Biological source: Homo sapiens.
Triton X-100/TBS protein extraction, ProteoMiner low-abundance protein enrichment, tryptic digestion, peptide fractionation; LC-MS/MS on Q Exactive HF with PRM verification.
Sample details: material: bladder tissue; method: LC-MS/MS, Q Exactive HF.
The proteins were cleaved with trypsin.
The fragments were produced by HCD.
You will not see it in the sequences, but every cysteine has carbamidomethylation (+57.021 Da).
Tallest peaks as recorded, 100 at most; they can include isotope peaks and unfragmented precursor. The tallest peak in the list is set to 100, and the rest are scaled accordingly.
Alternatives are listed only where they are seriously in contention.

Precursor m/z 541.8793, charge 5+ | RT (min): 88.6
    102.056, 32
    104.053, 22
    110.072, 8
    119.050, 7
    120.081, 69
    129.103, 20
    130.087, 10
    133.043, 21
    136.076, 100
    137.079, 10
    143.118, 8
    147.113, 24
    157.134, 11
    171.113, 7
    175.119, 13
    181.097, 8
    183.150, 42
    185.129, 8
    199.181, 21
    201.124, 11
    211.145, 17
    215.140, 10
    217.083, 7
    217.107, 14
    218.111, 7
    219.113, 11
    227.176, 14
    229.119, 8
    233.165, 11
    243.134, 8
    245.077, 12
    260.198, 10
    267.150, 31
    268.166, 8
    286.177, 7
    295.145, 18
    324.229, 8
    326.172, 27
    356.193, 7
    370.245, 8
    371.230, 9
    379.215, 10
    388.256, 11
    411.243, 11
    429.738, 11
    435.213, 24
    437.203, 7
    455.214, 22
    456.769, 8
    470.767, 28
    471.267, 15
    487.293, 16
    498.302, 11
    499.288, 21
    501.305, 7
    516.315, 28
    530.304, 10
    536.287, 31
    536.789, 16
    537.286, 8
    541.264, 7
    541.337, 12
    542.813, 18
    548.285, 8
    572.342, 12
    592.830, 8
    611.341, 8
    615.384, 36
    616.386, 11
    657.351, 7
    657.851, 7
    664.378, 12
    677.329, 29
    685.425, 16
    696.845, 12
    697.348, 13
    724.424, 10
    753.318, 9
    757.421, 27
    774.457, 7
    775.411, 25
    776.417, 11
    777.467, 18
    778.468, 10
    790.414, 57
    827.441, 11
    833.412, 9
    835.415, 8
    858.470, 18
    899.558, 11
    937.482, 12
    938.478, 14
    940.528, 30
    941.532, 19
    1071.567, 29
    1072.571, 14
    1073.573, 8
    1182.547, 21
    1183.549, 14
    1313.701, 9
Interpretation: KHGLEVIYMIEPIDEYCVQQLK
Conf.: 0.99
Modifications: only the fixed ones | Molecular formula: C122H193N29O36S2 | Mass error: -0.1 ppm | Matched intensity: 51% | Protein: Heat shock protein HSP 90-alpha (HSP90AA1, P07900) | Taxon: Homo sapiens | Stretches of unproven order: K1-V6, P12-I13, D14-E15
Peak identities: 102.06 imm(E), 104.05 imm(M), 110.07 imm(H), 129.10 y1-H2O, 130.09 y1-NH3, 133.04 imm(C(cam)), 136.08 imm(Y), 137.08 imm(Y) iso1, 147.11 y1, 260.20 y2, 326.17 int(PID), 356.19 int(VQQ), 370.25 y3-H2O, 371.23 y3-NH3, 388.26 y3, 455.21 int(EPID), 470.77 b8^2, 471.27 b8^2 iso1, 498.30 y4-H2O, 499.29 y4-NH3, 516.32 y4, 536.29 b9^2, 536.79 b9^2 iso1, 537.29 b9^2 iso2, 548.29 b5-NH3, 592.83 b10^2, 615.38 y5, 616.39 y5 iso1, 657.35 b11^2, 657.85 b11^2 iso1, 664.38 b6, 696.85 y11^2, 697.35 y11^2 iso1, 775.41 y6, 776.42 y6 iso1, 777.47 b7, 778.47 b7 iso1, 938.48 y7, 940.53 b8, 941.53 b8 iso1, 1071.57 b9, 1072.57 b9 iso1, 1073.57 b9 iso2, 1182.55 y9, 1183.55 y9 iso1, 1313.70 b11